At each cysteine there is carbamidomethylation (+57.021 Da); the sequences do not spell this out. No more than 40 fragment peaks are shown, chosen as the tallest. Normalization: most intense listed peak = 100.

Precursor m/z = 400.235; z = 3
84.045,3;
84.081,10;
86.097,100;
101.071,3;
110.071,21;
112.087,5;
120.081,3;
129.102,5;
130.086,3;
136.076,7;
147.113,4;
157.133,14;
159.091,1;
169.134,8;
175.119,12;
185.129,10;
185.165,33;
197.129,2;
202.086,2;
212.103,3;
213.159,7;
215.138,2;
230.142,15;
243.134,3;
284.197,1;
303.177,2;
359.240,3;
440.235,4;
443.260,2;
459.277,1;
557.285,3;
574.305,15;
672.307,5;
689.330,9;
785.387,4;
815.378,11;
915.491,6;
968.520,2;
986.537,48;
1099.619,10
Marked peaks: 175.119: y1 +R, 459.277: y3 +QR, 230.142: y3++, 574.305: y4 +D, 689.330: y5 +N[+0.9840], 915.491: y7 +LI, 986.537: y8 +A, 1099.619: y9 +I, 213.159: b2 +VI, 284.197: b3 +A, 672.307: y5-NH3, 785.387: y6-NH3, 968.520: y8-H2O, 185.165: a2, 157.133: IA-CO internal, 185.129: IA internal, 84.045: imm Q-NH3, 86.097: imm L/I, 101.071: imm Q, 112.087: imm R-NH3
Peptide matches:
1. VIALIN[+0.9840]DQRR | 0.99
Mods: deamidation on N6
Theoretical neutral mass: 1197.6830 Da
Intensity explained: 75%
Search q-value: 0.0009
Species: Homo sapiens
Order taken from the database: Q8-R9

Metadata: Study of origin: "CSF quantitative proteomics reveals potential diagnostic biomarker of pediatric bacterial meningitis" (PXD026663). Sample: Homo sapiens. Protease for the digest: trypsin. The instrument used was Q Exactive. Peaks come from MaxQuant's processed lists, in which most multiply charged fragments are given as 1+.